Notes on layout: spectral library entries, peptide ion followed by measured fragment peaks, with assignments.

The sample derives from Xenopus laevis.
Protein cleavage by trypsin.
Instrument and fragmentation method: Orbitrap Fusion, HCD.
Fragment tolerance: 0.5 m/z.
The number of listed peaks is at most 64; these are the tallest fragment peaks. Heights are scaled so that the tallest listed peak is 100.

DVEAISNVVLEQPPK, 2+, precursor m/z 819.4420
m/z = 129.16 ab = 18 assignment = y1-H2O
m/z = 130.03 ab = 4
m/z = 136.03 ab = 12
m/z = 175.10 ab = 15
m/z = 187.12 ab = 9 assignment = a2
m/z = 199.15 ab = 4
m/z = 215.06 ab = 4 assignment = b2
m/z = 227.13 ab = 4 assignment = y2-NH3
m/z = 229.05 ab = 4
m/z = 235.16 ab = 4
m/z = 244.11 ab = 14 assignment = y2
m/z = 249.15 ab = 4
m/z = 341.24 ab = 10 assignment = y3
m/z = 342.16 ab = 4
m/z = 344.11 ab = 5 assignment = b3
m/z = 357.34 ab = 3
m/z = 398.27 ab = 4
m/z = 399.27 ab = 4
m/z = 402.18 ab = 4
m/z = 415.14 ab = 12 assignment = b4
m/z = 469.20 ab = 4 assignment = y4
m/z = 514.26 ab = 4
m/z = 528.28 ab = 3 assignment = b5
m/z = 569.34 ab = 100
m/z = 570.28 ab = 21
m/z = 598.23 ab = 4
m/z = 618.28 ab = 3
m/z = 670.47 ab = 4
m/z = 697.34 ab = 3
m/z = 711.44 ab = 5 assignment = y6
m/z = 728.20 ab = 10
m/z = 729.37 ab = 4 assignment = b7
m/z = 769.13 ab = 3
m/z = 775.40 ab = 3
m/z = 797.49 ab = 3
m/z = 800.52 ab = 3 assignment = a8
m/z = 810.56 ab = 9
m/z = 811.36 ab = 7
m/z = 909.38 ab = 4 assignment = b9-H2O
m/z = 910.50 ab = 10 assignment = b9-NH3
m/z = 915.32 ab = 5
m/z = 945.43 ab = 9
m/z = 954.40 ab = 4
m/z = 979.02 ab = 4
m/z = 1023.51 ab = 4
m/z = 1025.59 ab = 5
m/z = 1026.49 ab = 6
m/z = 1069.53 ab = 82
m/z = 1070.52 ab = 29
m/z = 1071.48 ab = 7
m/z = 1110.62 ab = 7 assignment = y10
m/z = 1111.64 ab = 5 assignment = y10 M+1
m/z = 1124.66 ab = 3
m/z = 1171.19 ab = 3
m/z = 1236.77 ab = 3
m/z = 1237.80 ab = 4
m/z = 1274.06 ab = 3
m/z = 1295.14 ab = 5
m/z = 1323.80 ab = 4
m/z = 1324.72 ab = 6
m/z = 1325.89 ab = 4
m/z = 1350.68 ab = 3
m/z = 1463.83 ab = 3 assignment = a14
m/z = 1464.83 ab = 3
ID confidence: 99%

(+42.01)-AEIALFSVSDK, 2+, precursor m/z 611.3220
m/z = 129.15 ab = 15
m/z = 130.10 ab = 12
m/z = 147.09 ab = 16 assignment = y1
m/z = 175.06 ab = 9
m/z = 183.14 ab = 10
m/z = 185.10 ab = 10
m/z = 201.09 ab = 13
m/z = 215.16 ab = 15 assignment = a2
m/z = 243.02 ab = 82 assignment = b2
m/z = 244.01 ab = 12
m/z = 262.08 ab = 18 assignment = y2
m/z = 286.16 ab = 15
m/z = 328.12 ab = 28 assignment = a3
m/z = 333.14 ab = 13
m/z = 349.17 ab = 44 assignment = y3
m/z = 355.02 ab = 35
m/z = 356.01 ab = 100 assignment = b3
m/z = 357.00 ab = 36
m/z = 401.18 ab = 13
m/z = 427.08 ab = 57 assignment = b4
m/z = 428.12 ab = 15 assignment = b4 M+1
m/z = 448.21 ab = 19 assignment = y4
m/z = 485.27 ab = 27
m/z = 486.14 ab = 11
m/z = 500.20 ab = 6
m/z = 517.21 ab = 4 assignment = y5-H2O
m/z = 535.17 ab = 42 assignment = y5
m/z = 536.18 ab = 15 assignment = y5 M+1
m/z = 540.22 ab = 10 assignment = b5
m/z = 586.77 ab = 6
m/z = 632.34 ab = 11
m/z = 682.25 ab = 70 assignment = y6
m/z = 683.23 ab = 38 assignment = y6 M+1
m/z = 689.30 ab = 26
m/z = 690.32 ab = 11
m/z = 776.31 ab = 55
m/z = 777.28 ab = 31
m/z = 778.31 ab = 7
m/z = 793.87 ab = 6
m/z = 795.29 ab = 60 assignment = y7
m/z = 796.30 ab = 22 assignment = y7 M+1
m/z = 806.16 ab = 4
m/z = 847.27 ab = 21
m/z = 848.27 ab = 14
m/z = 866.35 ab = 98 assignment = y8
m/z = 867.37 ab = 63 assignment = y8 M+1
m/z = 868.28 ab = 7
m/z = 918.37 ab = 10
m/z = 919.43 ab = 11
m/z = 938.60 ab = 3
m/z = 961.36 ab = 3 assignment = y9-H2O
m/z = 979.39 ab = 16 assignment = y9
m/z = 980.49 ab = 13
m/z = 1021.41 ab = 13
m/z = 1022.42 ab = 11
m/z = 1029.00 ab = 3
m/z = 1091.32 ab = 4
m/z = 1092.32 ab = 3
m/z = 1103.37 ab = 2
m/z = 1107.45 ab = 6
m/z = 1108.48 ab = 10 assignment = y10
m/z = 1109.49 ab = 16
m/z = 1119.40 ab = 2
m/z = 1199.61 ab = 3
ID confidence: 99%

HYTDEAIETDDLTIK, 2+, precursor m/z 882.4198
m/z = 129.12 ab = 30 assignment = y1-H2O
m/z = 130.01 ab = 25
m/z = 136.13 ab = 9 assignment = imm Y
m/z = 147.02 ab = 18 assignment = y1
m/z = 159.04 ab = 10
m/z = 244.24 ab = 10
m/z = 245.09 ab = 16
m/z = 273.06 ab = 68 assignment = a2
m/z = 274.02 ab = 14
m/z = 301.01 ab = 100 assignment = b2
m/z = 302.05 ab = 27
m/z = 340.21 ab = 11
m/z = 354.05 ab = 10
m/z = 361.13 ab = 19 assignment = y3
m/z = 400.23 ab = 12
m/z = 461.01 ab = 15
m/z = 466.23 ab = 10
m/z = 474.27 ab = 15 assignment = y4
m/z = 491.26 ab = 10
m/z = 517.15 ab = 14 assignment = b4
m/z = 527.39 ab = 11
m/z = 574.03 ab = 20
m/z = 587.90 ab = 10
m/z = 618.07 ab = 13 assignment = a5
m/z = 646.20 ab = 14 assignment = b5
m/z = 647.50 ab = 10
m/z = 651.61 ab = 11
m/z = 658.66 ab = 14
m/z = 670.06 ab = 11
m/z = 717.22 ab = 23 assignment = b6
m/z = 718.29 ab = 14 assignment = b6 M+1
m/z = 759.13 ab = 10
m/z = 767.78 ab = 10
m/z = 786.53 ab = 10
m/z = 819.48 ab = 28
m/z = 830.33 ab = 28 assignment = b7
m/z = 855.23 ab = 18
m/z = 873.44 ab = 34 assignment = parent-H2O^2
m/z = 902.66 ab = 10
m/z = 934.39 ab = 19 assignment = y8
m/z = 935.40 ab = 11 assignment = y8 M+1
m/z = 936.24 ab = 12
m/z = 938.90 ab = 10
m/z = 959.34 ab = 9 assignment = b8
m/z = 1012.44 ab = 11
m/z = 1047.43 ab = 22 assignment = y9
m/z = 1048.56 ab = 11 assignment = y9 M+1
m/z = 1053.69 ab = 11
m/z = 1064.38 ab = 17
m/z = 1072.25 ab = 11
m/z = 1103.22 ab = 12
m/z = 1119.40 ab = 10
m/z = 1153.49 ab = 10
m/z = 1247.70 ab = 10 assignment = y11
m/z = 1248.57 ab = 12
m/z = 1290.27 ab = 16
m/z = 1291.28 ab = 15
m/z = 1363.61 ab = 15
m/z = 1463.65 ab = 52 assignment = y13
m/z = 1464.71 ab = 29 assignment = y13 M+1
m/z = 1465.59 ab = 18
m/z = 1504.55 ab = 13 assignment = b13
m/z = 1626.78 ab = 10 assignment = y14
m/z = 1627.78 ab = 10 assignment = y14 M+1
ID confidence: 99%

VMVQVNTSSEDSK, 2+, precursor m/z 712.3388
m/z = 129.13 ab = 31 assignment = y1-H2O
m/z = 136.01 ab = 11
m/z = 155.05 ab = 36
m/z = 175.12 ab = 11
m/z = 185.05 ab = 12
m/z = 199.27 ab = 11
m/z = 203.05 ab = 100 assignment = a2
m/z = 203.99 ab = 12
m/z = 228.19 ab = 29
m/z = 231.07 ab = 93 assignment = b2
m/z = 232.11 ab = 14
m/z = 234.14 ab = 19 assignment = y2
m/z = 327.26 ab = 17
m/z = 330.18 ab = 21 assignment = b3
m/z = 331.11 ab = 10
m/z = 342.18 ab = 10
m/z = 373.29 ab = 12
m/z = 387.13 ab = 12
m/z = 460.66 ab = 10
m/z = 469.07 ab = 13
m/z = 470.40 ab = 20
m/z = 471.48 ab = 12
m/z = 472.84 ab = 11
m/z = 474.83 ab = 10
m/z = 511.87 ab = 26
m/z = 524.57 ab = 18
m/z = 534.39 ab = 17
m/z = 538.63 ab = 23
m/z = 565.29 ab = 20 assignment = y5
m/z = 579.94 ab = 16
m/z = 620.03 ab = 13
m/z = 626.67 ab = 13
m/z = 633.84 ab = 13
m/z = 652.13 ab = 26 assignment = y6
m/z = 671.37 ab = 14 assignment = b6
m/z = 684.39 ab = 18
m/z = 733.29 ab = 16
m/z = 752.65 ab = 13
m/z = 774.75 ab = 15
m/z = 843.85 ab = 15
m/z = 847.83 ab = 12
m/z = 860.43 ab = 15
m/z = 867.24 ab = 77 assignment = y8
m/z = 868.18 ab = 38 assignment = y8 M+1
m/z = 893.05 ab = 13
m/z = 905.33 ab = 9
m/z = 927.43 ab = 13
m/z = 948.35 ab = 15 assignment = y9-H2O
m/z = 949.24 ab = 9 assignment = y9-H2O M+1
m/z = 966.29 ab = 54 assignment = y9
m/z = 967.31 ab = 53
m/z = 1016.61 ab = 6
m/z = 1077.39 ab = 16 assignment = y10-NH3
m/z = 1078.33 ab = 17
m/z = 1094.37 ab = 50 assignment = y10
m/z = 1095.49 ab = 24 assignment = y10 M+1
m/z = 1158.41 ab = 6
m/z = 1161.45 ab = 8
m/z = 1163.38 ab = 8
m/z = 1175.38 ab = 8 assignment = y11-H2O
m/z = 1193.62 ab = 31 assignment = y11
m/z = 1194.49 ab = 55
m/z = 1325.64 ab = 9
m/z = 1336.43 ab = 7
ID confidence: 99%